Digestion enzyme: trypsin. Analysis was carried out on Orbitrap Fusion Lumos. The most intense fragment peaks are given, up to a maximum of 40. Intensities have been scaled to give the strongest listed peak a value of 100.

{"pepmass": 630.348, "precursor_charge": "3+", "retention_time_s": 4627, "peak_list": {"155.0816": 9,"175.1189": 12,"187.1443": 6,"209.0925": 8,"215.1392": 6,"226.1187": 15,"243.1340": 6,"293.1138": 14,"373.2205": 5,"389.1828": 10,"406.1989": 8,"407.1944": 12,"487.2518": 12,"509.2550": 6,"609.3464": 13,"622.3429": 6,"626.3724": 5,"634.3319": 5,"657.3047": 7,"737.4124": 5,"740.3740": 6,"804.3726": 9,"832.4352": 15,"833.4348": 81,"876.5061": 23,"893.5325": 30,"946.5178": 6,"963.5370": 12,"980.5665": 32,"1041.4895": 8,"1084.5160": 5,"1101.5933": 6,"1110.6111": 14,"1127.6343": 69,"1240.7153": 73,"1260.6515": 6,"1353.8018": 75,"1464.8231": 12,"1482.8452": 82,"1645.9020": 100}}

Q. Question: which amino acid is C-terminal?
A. Arginine, R.

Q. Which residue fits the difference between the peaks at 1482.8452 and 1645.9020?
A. The gap comes to 163.0568. The residue that fits is tyrosine (Y), residue mass 163.0633.

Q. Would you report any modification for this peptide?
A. No.

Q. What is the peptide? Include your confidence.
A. DKYELIFSPGIPRPTR, 0.99

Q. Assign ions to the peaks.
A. 155.08 internal PG, 175.12 y(1), 215.14 internal EL-CO, 226.12 b(2)-H2O, 243.13 internal EL, 293.11 internal YE, 373.22 y(3), 389.18 b(3)-H2O, 406.20 internal YEL, 407.19 b(3), 609.35 y(5)-NH3, 626.37 y(5), 876.51 y(8)-NH3, 893.53 y(8), 963.54 y(9)-NH3, 980.57 y(9), 1110.61 y(10)-NH3, 1127.63 y(10), 1240.72 y(11), 1353.80 y(12), 1464.82 y(13)-H2O, 1482.85 y(13), 1645.90 y(14)

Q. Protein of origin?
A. Glyoxylate reductase/hydroxypyruvate reductase (g.25102, A0A1B6GR01, Cuerna arida), residues 66 to 81 (other genes whose proteins hold it: 3).

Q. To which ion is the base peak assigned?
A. m/z 1645.9020 is labelled y(14), which refers to the last 14 residues (YELIFSPGIPRPTR), charge 1+.

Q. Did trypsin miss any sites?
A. The sequence shows 1: after K2.

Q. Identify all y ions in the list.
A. y1, y3, y5, y8, y9, y10, y11, y12, y13 and y14.